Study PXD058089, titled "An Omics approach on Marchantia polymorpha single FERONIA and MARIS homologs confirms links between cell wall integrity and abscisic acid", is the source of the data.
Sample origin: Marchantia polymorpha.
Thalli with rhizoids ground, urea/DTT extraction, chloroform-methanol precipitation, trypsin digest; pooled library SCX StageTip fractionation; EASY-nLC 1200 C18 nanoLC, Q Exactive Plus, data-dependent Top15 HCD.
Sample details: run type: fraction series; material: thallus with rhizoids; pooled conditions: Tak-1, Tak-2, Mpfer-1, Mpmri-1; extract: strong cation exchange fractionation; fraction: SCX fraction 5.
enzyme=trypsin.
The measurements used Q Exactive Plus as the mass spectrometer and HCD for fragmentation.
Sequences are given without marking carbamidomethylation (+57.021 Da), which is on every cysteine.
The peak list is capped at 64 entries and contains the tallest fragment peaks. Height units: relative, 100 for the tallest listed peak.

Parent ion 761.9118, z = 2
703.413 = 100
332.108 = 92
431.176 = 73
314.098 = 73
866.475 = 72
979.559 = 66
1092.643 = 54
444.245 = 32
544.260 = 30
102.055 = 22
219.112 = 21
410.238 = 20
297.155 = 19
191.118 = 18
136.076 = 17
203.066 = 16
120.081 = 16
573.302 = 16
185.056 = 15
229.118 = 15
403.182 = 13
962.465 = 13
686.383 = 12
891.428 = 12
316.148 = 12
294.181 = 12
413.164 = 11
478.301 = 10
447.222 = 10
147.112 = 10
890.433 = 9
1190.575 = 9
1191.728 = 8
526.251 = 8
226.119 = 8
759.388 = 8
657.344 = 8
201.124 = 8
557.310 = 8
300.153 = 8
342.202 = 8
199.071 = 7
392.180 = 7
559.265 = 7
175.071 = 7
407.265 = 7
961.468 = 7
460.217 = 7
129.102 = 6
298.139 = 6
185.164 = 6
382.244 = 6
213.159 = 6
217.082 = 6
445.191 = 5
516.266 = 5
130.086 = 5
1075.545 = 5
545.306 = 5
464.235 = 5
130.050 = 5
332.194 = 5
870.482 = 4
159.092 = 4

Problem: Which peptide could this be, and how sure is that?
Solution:
  DSEVILYPQAIFK (99%)

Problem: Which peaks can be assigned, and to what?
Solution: 147.112 (y1) | 294.181 (y2) | 407.265 (y3) | 478.301 (y4) | 703.413 (y6) | 866.475 (y7) | 979.559 (y8) | 1092.643 (y9) | 203.066 (b2) | 332.108 (b3) | 431.176 (b4) | 544.260 (b5) | 657.344 (b6) | 129.102 (y1-H2O) | 130.086 (y1-NH3) | 686.383 (y6-NH3) | 185.056 (b2-H2O) | 314.098 (b3-H2O) | 413.164 (b4-H2O) | 526.251 (b5-H2O) | 175.071 (a2) | 403.182 (a4) | 516.266 (a5) | 185.164 (int(VI-CO)) | 199.071 (int(SE-H2O)) | 201.124 (int(EV-CO)) | 213.159 (int(VI)) | 217.082 (int(SE)) | 226.119 (int(PQ)) | 229.118 (int(EV)) | 297.155 (int(PQA)) | 298.139 (int(SEV-H2O)) | 316.148 (int(SEV)) | 332.194 (int(AIF)) | 342.202 (int(EVI)) | 410.238 (int(PQAI)) | 460.217 (int(YPQA)) | 557.310 (int(PQAIF)) | 102.055 (immonium E) | 120.081 (immonium F) | 136.076 (immonium Y)

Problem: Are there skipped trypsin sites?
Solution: None.

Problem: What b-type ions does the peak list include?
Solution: b2, b3, b4, b5 and b6.

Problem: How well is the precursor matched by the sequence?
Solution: Calculated m/z 761.9112 implies an error of +0.8 ppm.

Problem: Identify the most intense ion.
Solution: Identity of m/z 703.413: y6 - the last 6 residues (PQAIFK), charge 1+.